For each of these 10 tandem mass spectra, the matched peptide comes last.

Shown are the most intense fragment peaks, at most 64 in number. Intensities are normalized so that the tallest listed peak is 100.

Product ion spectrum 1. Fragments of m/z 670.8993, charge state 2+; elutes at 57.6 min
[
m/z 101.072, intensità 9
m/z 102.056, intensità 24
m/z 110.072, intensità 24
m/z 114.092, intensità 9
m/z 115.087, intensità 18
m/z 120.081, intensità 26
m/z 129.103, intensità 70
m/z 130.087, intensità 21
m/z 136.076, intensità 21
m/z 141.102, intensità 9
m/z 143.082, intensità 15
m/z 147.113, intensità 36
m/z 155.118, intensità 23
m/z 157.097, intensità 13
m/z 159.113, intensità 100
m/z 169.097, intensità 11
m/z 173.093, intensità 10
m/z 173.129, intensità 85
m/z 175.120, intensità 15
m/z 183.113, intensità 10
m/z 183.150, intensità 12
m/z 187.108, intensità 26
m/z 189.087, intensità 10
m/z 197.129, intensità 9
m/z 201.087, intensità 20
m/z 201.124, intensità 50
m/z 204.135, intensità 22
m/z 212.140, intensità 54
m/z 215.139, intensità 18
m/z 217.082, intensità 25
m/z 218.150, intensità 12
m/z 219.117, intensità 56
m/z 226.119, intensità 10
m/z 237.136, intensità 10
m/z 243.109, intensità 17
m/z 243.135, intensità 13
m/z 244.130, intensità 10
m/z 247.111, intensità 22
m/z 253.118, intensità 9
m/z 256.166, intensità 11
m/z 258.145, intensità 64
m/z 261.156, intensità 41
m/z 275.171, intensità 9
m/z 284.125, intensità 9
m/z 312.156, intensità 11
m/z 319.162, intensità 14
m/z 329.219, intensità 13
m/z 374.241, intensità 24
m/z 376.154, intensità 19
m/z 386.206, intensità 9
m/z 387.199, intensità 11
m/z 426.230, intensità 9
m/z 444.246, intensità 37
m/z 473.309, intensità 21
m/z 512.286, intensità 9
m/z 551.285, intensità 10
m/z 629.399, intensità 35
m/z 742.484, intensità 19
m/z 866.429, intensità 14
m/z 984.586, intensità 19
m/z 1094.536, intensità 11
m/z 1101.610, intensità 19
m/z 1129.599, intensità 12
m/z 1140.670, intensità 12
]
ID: SLGVNQLGVVINK
Reliability: 99%
Calculated mass: 1339.7823 Da; Error: +1.3 ppm
Fragment assignments: 101.07 imm Q; 129.10 y1-H2O; 130.09 y1-NH3; 147.11 y1; 173.13 a2; 183.11 b2-H2O; 201.12 b2; 244.13 y2-NH3; 256.17 int. GVV; 258.15 b3; 261.16 y2; 374.24 y3; 473.31 y4; 629.40 y6; 742.48 y7; 984.59 y9; 1140.67 y11

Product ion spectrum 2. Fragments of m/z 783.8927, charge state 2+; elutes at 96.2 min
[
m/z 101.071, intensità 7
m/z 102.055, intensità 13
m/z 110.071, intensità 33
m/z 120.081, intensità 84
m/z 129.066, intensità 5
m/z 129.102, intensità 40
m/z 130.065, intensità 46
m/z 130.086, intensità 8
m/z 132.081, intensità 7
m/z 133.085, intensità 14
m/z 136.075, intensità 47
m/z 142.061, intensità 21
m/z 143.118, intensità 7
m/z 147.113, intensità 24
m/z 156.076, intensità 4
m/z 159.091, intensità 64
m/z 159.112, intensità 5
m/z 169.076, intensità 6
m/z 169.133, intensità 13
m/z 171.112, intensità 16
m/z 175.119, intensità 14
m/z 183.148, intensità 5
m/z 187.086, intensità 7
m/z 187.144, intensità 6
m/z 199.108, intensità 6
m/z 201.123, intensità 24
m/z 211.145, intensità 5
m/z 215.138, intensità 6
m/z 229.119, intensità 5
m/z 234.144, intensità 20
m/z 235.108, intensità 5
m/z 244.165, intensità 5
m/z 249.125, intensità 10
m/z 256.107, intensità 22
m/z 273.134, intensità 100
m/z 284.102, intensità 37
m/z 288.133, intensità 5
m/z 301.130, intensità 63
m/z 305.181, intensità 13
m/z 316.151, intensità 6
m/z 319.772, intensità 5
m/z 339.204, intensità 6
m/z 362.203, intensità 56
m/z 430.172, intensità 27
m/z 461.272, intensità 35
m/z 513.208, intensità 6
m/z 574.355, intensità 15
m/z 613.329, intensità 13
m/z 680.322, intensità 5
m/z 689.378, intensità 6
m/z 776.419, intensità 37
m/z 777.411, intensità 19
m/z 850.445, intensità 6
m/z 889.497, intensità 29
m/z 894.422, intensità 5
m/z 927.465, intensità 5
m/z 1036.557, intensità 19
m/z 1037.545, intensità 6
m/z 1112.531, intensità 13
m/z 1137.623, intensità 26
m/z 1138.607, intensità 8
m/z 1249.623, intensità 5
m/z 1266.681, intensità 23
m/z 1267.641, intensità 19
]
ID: NWETFISDIVGASK
Reliability: 99%
Calculated mass: 1565.7726 Da; Error: -1.1 ppm
Fragment assignments: 101.07 int. GA-CO; 102.06 imm E; 120.08 imm F; 129.07 int. GA; 129.10 y1-H2O; 130.09 y1-NH3; 147.11 y1; 159.09 imm W; 201.12 int. IS; 229.12 int. DI; 234.14 y2; 249.13 int. TF; 273.13 a2; 284.10 b2-NH3; 301.13 b2; 305.18 y3; 316.15 int. ISD; 362.20 y4; 430.17 b3; 461.27 y5; 513.21 b4-H2O; 574.36 y6; 689.38 y7; 776.42 y8; 889.50 y9; 1036.56 y10; 1137.62 y11; 1249.62 y12-NH3

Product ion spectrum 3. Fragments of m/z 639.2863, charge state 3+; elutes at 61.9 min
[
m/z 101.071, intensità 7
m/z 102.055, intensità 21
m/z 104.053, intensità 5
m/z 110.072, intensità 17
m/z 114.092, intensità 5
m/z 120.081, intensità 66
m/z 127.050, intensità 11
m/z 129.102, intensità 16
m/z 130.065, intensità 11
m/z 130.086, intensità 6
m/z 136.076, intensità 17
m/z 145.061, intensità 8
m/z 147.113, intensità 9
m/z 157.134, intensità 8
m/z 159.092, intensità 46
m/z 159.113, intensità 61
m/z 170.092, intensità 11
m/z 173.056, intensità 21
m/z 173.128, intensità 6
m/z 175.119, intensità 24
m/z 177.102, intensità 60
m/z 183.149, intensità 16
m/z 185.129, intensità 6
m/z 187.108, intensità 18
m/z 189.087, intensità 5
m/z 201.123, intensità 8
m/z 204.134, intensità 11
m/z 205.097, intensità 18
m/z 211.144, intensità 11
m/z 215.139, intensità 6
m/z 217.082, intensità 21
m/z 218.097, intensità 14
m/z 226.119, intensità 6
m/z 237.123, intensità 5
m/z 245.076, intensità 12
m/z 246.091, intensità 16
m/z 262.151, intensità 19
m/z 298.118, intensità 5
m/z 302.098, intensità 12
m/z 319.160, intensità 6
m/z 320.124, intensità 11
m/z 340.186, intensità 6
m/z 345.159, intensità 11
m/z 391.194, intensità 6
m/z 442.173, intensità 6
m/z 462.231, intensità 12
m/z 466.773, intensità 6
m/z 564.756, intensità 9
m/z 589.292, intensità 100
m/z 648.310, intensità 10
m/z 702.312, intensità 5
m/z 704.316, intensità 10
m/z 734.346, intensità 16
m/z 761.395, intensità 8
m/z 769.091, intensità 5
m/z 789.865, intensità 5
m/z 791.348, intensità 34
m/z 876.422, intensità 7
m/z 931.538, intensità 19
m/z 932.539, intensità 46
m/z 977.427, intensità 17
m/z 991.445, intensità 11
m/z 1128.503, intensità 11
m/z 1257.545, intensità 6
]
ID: GFDEPLEHDDLWAESR
Reliability: 99%
Calculated mass: 1914.8384 Da; Error: -0.7 ppm
Fragment assignments: 102.06 imm E; 110.07 imm H; 120.08 imm F; 159.09 imm W; 175.12 y1; 177.10 a2; 205.10 b2; 262.15 y2; 320.12 b3; 340.19 int. EPL; 391.19 y3; 462.23 y4; 564.76 y9(2+); 648.31 y5; 734.35 y12(2+); 761.40 y6; 789.87 y13-H2O(2+); 876.42 y7; 991.45 y8; 1128.50 y9; 1257.55 y10

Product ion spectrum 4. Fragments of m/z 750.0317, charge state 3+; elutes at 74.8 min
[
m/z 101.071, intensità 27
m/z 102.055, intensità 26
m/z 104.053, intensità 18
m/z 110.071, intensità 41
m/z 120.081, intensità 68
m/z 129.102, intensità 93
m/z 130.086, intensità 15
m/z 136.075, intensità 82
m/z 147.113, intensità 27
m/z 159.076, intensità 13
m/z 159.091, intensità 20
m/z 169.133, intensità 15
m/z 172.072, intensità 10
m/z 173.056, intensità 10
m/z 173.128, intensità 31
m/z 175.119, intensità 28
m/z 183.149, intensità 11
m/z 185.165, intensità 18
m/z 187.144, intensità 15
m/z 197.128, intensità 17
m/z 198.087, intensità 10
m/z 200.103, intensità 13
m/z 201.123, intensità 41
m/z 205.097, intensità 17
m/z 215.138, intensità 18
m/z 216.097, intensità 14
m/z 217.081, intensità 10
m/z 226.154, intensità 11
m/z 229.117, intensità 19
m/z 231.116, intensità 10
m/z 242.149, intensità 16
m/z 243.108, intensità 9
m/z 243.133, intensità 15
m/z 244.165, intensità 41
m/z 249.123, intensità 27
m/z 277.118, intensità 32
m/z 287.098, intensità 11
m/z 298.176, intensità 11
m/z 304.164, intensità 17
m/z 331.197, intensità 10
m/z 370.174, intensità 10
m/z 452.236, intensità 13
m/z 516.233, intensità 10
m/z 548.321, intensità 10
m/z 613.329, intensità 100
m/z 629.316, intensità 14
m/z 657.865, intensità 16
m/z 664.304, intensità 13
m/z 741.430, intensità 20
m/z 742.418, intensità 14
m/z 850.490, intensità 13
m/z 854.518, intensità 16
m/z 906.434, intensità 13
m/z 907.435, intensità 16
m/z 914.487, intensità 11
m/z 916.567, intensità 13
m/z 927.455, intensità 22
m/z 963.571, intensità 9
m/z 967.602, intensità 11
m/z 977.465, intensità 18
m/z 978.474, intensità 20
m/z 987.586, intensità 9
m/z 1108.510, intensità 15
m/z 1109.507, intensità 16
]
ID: FGVMENQSNDVLTAIIHGM[+15.9949]R
Reliability: 90%
Calculated mass: 2247.0776 Da; Error: -1.9 ppm
Fragment assignments: 101.07 imm Q; 102.06 imm E; 104.05 imm M; 110.07 imm H; 120.08 imm F; 175.12 y1; 205.10 b2; 304.16 b3; 452.24 y4-CH4SO; 516.23 y4; 629.32 y5; 850.49 y8-CH4SO; 907.44 y16(2+); 914.49 y8; 963.57 y9-CH4SO

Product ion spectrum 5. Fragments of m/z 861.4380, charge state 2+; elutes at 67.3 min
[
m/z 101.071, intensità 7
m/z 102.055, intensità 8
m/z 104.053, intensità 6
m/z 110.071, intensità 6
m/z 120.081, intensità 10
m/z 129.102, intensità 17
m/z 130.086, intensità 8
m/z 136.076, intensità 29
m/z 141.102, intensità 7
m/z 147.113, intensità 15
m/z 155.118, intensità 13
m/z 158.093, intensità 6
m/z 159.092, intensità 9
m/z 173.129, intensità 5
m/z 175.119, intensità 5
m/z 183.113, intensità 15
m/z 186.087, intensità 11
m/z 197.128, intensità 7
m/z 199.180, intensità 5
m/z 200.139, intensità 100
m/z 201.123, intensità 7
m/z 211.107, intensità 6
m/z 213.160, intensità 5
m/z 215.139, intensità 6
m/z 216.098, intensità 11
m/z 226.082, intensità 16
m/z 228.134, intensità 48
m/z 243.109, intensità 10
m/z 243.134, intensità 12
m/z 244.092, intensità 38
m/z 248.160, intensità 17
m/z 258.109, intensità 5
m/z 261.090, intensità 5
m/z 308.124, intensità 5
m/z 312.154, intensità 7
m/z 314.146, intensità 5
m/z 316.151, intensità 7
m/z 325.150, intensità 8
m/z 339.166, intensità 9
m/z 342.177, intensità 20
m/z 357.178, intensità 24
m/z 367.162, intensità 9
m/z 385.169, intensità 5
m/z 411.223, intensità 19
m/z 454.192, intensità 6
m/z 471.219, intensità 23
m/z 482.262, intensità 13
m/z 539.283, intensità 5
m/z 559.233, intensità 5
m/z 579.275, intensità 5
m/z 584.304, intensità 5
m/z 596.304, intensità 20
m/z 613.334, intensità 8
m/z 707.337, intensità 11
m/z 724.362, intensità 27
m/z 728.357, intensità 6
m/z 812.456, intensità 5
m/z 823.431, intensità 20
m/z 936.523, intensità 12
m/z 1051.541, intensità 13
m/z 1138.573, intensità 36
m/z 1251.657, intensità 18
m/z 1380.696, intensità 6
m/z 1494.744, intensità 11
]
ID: NINELSDLVQNAYTK
Reliability: 99%
Calculated mass: 1720.8632 Da; Error: -1.0 ppm
Fragment assignments: 101.07 imm Q; 102.06 imm E; 129.10 y1-H2O; 130.09 y1-NH3; 136.08 imm Y; 147.11 y1; 158.09 int. NA-CO; 173.13 int. LS-CO; 183.11 int. LS-H2O; 186.09 int. NA; 200.14 a2; 201.12 int. LS; 211.11 b2-NH3; 213.16 int. LV; 215.14 int. EL-CO; 216.10 int. NE-CO; 226.08 int. NE-H2O; 228.13 b2; 243.11 int. QN; 243.13 int. EL; 244.09 int. NE; 248.16 y2; 314.15 int. QNA; 316.15 int. LSD; 325.15 b3-NH3; 339.17 int. INE-H2O; 342.18 b3; 357.18 int. INE; 411.22 y3; 454.19 b4-NH3; 471.22 b4; 482.26 y4; 579.28 y5-NH3; 584.30 b5; 596.30 y5; 707.34 y6-NH3; 724.36 y6; 823.43 y7; 936.52 y8; 1051.54 y9; 1138.57 y10; 1251.66 y11; 1380.70 y12; 1494.74 y13

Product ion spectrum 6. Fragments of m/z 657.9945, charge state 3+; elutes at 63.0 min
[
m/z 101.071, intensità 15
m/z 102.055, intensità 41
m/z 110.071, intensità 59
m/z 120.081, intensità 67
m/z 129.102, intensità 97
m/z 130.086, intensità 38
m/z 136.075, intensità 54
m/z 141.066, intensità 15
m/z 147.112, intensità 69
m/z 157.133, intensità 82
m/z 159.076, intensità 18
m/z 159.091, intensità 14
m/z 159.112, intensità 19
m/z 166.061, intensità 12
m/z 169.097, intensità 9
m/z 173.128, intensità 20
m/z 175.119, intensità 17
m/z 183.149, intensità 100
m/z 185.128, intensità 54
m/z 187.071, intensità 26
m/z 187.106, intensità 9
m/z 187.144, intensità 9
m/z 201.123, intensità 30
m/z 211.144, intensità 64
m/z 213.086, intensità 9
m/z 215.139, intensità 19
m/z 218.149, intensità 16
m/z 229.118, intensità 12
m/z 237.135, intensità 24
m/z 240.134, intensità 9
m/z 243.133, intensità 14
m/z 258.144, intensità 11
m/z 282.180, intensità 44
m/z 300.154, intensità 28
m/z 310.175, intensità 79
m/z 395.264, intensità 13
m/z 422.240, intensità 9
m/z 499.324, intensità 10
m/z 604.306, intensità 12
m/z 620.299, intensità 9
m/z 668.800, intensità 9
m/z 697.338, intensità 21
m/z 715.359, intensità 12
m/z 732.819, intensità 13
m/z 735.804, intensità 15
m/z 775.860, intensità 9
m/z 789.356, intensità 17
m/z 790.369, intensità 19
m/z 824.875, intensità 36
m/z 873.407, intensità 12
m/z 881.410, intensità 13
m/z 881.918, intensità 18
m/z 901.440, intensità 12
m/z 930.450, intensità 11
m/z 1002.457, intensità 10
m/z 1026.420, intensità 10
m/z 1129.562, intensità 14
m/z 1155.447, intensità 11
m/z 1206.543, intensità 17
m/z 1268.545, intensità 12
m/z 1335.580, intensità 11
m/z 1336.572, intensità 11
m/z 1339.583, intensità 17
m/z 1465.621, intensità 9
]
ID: IPLALEEGFEYREDYK
Reliability: 99%
Calculated mass: 1970.9626 Da; Error: -0.4 ppm
Fragment assignments: 102.06 imm E; 120.08 imm F; 129.10 y1-H2O; 130.09 y1-NH3; 136.08 imm Y; 147.11 y1; 183.15 a2; 211.14 b2; 282.18 int. PLA; 310.18 y2; 395.26 b4; 620.30 y15(3+); 732.82 y11(2+); 789.36 y12(2+); 824.88 y13(2+); 873.41 y6; 881.41 y14(2+); 881.92 y14(2+) M+1; 1002.46 y7; 1206.54 y9; 1335.58 y10

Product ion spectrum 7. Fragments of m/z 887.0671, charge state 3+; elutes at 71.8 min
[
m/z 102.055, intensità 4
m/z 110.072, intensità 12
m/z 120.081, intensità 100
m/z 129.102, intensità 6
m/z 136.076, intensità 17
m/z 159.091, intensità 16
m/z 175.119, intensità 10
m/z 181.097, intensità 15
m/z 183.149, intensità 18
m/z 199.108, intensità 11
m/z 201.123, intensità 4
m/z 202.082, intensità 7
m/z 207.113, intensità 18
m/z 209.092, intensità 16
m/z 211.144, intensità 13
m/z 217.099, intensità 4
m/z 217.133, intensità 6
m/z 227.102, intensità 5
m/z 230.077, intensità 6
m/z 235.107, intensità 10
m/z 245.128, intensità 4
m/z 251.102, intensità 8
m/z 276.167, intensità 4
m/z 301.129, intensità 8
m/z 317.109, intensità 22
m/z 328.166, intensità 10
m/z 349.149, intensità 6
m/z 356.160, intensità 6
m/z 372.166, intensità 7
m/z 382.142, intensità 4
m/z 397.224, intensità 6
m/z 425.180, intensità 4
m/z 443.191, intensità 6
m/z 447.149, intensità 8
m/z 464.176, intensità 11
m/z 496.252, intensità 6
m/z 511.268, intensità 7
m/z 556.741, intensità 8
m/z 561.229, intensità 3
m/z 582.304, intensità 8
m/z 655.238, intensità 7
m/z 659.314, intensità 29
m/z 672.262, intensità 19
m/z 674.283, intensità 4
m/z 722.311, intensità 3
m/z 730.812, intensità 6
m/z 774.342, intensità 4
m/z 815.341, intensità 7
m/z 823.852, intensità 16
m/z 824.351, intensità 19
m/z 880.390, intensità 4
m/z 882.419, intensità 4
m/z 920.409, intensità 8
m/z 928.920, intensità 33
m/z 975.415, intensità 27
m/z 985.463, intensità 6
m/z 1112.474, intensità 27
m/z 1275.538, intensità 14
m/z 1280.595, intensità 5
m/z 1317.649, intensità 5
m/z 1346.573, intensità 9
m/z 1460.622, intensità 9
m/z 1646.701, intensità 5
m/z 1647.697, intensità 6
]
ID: EPFSNDLPIWNAYHSNDYGYTR
Reliability: 99%
Calculated mass: 2658.1775 Da; Error: +0.7 ppm
Fragment assignments: 102.06 a1; 110.07 imm H; 120.08 imm F; 136.08 imm Y; 159.09 imm W; 175.12 y1; 183.15 int. LP-CO; 199.11 a2; 202.08 int. SN; 207.11 int. FS-CO; 209.09 b2-H2O; 211.14 int. LP; 217.10 int. FS-H2O; 217.13 int. PF-CO; 227.10 b2; 230.08 int. ND; 235.11 int. FS; 245.13 int. PF; 276.17 y2; 301.13 int. WN; 317.11 int. SND; 349.15 int. FSN; 356.16 b3-H2O; 372.17 int. WNA; 397.22 int. PIW; 443.19 b4-H2O; 464.18 int. FSND; 496.25 y4; 511.27 int. PIWN; 556.74 y9(2+); 561.23 int. PFSND; 582.30 int. PIWNA; 659.31 y5; 672.26 b6-H2O; 730.81 y12(2+); 774.34 y6; 815.34 y13-NH3(2+); 823.85 y13(2+); 824.35 y13(2+) M+1; 880.39 y14(2+); 920.41 y15-NH3(2+); 928.92 y15(2+); 975.42 y8; 985.46 y16(2+); 1112.47 y9; 1275.54 y10; 1346.57 y11; 1460.62 y12; 1646.70 y13; 1647.70 y13 M+1

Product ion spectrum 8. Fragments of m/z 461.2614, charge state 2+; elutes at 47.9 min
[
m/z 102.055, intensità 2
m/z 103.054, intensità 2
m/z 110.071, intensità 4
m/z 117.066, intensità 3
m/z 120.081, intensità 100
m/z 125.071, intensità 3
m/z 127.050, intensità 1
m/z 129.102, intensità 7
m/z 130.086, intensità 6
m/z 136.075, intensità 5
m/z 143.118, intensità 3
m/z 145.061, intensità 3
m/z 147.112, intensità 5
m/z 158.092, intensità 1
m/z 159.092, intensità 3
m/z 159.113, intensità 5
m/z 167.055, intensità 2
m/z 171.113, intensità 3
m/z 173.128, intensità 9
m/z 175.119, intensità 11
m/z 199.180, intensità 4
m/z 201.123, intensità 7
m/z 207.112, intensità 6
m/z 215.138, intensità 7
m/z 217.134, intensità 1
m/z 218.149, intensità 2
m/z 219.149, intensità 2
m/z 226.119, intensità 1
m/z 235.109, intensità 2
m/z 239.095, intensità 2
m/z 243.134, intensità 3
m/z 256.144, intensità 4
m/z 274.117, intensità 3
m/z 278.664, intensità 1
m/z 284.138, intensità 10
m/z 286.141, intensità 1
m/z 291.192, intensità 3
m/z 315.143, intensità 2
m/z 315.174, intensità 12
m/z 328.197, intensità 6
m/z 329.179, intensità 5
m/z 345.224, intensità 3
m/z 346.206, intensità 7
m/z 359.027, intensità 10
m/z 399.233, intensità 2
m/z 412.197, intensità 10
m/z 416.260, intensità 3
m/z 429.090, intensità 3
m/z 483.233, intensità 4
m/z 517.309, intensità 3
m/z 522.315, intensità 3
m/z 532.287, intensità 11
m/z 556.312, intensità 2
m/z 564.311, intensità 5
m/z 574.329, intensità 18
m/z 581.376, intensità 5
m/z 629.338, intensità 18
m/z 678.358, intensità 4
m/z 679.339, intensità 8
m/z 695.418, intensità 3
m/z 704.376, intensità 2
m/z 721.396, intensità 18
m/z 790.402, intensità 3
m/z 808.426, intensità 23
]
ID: ISFGTAGLR
Reliability: 99%
Calculated mass: 920.5080 Da; Error: +0.3 ppm
Fragment assignments: 120.08 imm F; 143.12 int. GL-CO; 158.09 y1-NH3; 171.11 int. GL; 173.13 a2; 175.12 y1; 201.12 b2; 207.11 int. SF-CO; 235.11 int. SF; 278.66 y6-H2O(2+); 328.20 y3-NH3; 345.22 y3; 399.23 y4-NH3; 416.26 y4; 517.31 y5; 574.33 y6; 704.38 y7-NH3; 721.40 y7; 808.43 y8

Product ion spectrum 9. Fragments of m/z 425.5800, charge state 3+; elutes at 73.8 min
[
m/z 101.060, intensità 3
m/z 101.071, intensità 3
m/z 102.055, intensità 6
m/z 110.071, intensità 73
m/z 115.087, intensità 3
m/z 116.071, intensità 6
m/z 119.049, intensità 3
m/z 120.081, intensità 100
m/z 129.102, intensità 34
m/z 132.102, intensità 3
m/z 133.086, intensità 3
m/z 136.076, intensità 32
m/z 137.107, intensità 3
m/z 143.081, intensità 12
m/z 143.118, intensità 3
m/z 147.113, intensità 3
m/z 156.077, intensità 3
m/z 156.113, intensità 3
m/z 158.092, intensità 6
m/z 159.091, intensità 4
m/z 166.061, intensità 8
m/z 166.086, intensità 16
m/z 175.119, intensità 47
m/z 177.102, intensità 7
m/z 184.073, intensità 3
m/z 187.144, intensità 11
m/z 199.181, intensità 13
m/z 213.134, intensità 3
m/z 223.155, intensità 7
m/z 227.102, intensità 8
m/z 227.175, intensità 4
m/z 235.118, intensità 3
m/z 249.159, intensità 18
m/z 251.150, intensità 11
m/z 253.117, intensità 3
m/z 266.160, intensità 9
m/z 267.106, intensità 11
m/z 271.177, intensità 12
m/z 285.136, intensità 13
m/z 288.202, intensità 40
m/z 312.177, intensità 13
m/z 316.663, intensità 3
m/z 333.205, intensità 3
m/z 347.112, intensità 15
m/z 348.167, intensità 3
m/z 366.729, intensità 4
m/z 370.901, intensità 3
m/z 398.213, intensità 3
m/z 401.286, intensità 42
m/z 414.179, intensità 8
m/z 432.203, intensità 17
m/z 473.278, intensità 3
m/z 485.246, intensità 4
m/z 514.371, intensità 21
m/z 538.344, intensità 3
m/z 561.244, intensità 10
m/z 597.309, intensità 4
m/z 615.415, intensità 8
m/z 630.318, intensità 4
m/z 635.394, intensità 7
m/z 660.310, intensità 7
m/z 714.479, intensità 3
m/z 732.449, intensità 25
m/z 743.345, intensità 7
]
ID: FFHEVTLILR
Reliability: 99%
Calculated mass: 1273.7183 Da; Error: -0.1 ppm
Fragment assignments: 102.06 imm E; 110.07 imm H; 120.08 imm F; 158.09 y1-NH3; 175.12 y1; 199.18 int. LI-CO; 227.18 int. LI; 267.11 int. HE; 271.18 y2-NH3; 285.14 int. FH; 288.20 y2; 401.29 y3; 414.18 int. FHE; 432.20 b3; 514.37 y4; 561.24 b4; 615.42 y5; 660.31 b5; 714.48 y6; 743.35 b6-H2O

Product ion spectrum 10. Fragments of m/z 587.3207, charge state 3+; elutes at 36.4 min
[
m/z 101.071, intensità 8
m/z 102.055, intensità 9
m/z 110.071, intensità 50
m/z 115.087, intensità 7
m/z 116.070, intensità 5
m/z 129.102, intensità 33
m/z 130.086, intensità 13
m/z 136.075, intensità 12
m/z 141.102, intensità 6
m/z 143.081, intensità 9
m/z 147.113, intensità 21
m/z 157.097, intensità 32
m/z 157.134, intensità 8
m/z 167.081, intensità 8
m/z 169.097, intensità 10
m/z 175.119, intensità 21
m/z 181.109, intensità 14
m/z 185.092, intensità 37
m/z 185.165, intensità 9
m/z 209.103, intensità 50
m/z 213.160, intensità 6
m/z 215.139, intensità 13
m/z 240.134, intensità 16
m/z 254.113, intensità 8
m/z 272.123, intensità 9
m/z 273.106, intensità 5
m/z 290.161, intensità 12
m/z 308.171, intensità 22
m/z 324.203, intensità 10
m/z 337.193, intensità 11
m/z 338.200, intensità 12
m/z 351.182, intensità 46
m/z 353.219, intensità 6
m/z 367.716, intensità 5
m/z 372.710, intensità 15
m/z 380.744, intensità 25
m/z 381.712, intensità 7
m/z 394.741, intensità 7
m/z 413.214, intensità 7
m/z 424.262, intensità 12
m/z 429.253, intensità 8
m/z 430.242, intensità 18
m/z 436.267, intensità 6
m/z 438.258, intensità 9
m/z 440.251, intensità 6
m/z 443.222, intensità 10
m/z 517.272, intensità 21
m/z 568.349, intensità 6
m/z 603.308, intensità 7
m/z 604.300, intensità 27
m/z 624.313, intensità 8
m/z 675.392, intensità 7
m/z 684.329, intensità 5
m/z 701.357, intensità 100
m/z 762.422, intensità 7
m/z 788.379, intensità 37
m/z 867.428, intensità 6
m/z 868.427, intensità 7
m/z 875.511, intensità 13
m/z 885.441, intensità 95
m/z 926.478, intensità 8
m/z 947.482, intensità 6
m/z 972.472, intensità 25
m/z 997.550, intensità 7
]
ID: HAVKPAALSPSPSSPSAR
Reliability: 99%
Calculated mass: 1758.9377 Da; Error: +1.5 ppm
Fragment assignments: 110.07 imm H; 115.09 int. AA-CO; 141.10 int. PA-CO; 143.08 int. AA; 157.10 int. SP-CO; 167.08 int. SP-H2O; 169.10 int. PA; 175.12 y1; 181.11 a2; 185.09 int. SP; 209.10 b2; 240.13 int. PAA; 254.11 int. SPS-H2O; 272.12 int. SPS; 290.16 b3-H2O; 308.17 b3; 338.20 b7(2+); 351.18 y7(2+); 353.22 int. PAAL; 394.74 b8(2+); 413.21 y4-NH3; 429.25 b9-H2O(2+); 430.24 y4; 436.27 b4; 438.26 b9(2+); 440.25 int. PAALS; 443.22 y9(2+); 517.27 y5; 604.30 y6; 675.39 b7; 684.33 y7-NH3; 701.36 y7; 867.43 y9-H2O; 868.43 y9-H2O M+1; 875.51 b9; 885.44 y9; 972.47 y10

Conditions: Material from Drosophila melanogaster was analysed. Proteins were subjected to digestion with trypsin. Run on Q Exactive, fragmented with HCD.